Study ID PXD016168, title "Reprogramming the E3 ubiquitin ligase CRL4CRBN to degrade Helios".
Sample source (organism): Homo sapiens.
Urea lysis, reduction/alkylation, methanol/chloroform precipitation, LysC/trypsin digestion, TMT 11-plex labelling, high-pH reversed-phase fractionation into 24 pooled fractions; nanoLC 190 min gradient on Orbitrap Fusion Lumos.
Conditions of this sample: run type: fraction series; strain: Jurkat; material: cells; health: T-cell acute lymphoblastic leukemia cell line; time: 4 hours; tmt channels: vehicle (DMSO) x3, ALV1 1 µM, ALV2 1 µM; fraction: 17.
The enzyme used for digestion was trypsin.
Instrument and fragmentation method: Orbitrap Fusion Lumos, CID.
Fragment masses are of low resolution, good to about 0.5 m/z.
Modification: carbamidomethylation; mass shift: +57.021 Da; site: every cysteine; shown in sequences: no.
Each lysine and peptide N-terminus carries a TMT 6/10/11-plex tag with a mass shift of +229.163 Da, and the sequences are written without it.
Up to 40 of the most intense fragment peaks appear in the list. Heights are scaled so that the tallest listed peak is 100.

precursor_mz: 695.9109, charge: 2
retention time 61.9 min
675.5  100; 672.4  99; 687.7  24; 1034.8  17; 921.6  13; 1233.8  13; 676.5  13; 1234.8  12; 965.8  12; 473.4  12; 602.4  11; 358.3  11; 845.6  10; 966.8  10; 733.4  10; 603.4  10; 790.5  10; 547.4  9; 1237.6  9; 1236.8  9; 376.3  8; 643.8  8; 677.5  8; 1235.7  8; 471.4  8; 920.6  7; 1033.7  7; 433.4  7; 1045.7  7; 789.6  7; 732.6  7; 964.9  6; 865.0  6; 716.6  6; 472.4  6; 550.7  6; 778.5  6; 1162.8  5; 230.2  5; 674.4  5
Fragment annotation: 376.3 y1; 433.4 y2; 547.4 y3; 789.6 y5; 920.6 y6; 1033.7 y7; 358.3 b1; 471.4 b2; 602.4 b3; 687.7 prec-NH3++
Candidate sequences:
#1 QLMIENGK: 99%
Mods: only the fixed ones | Calculated monoisotopic mass: 1389.8056 Da | Mass error: +1.2 ppm | Intensity explained: 18% | Source protein: Very long chain fatty acid elongase 4 (ELOVL4, Q9GZR5) | Location: 297-304 | Protein's organism: Homo sapiens | Observed mass: 1389.807 Da | Stretches of unproven order: I4-E5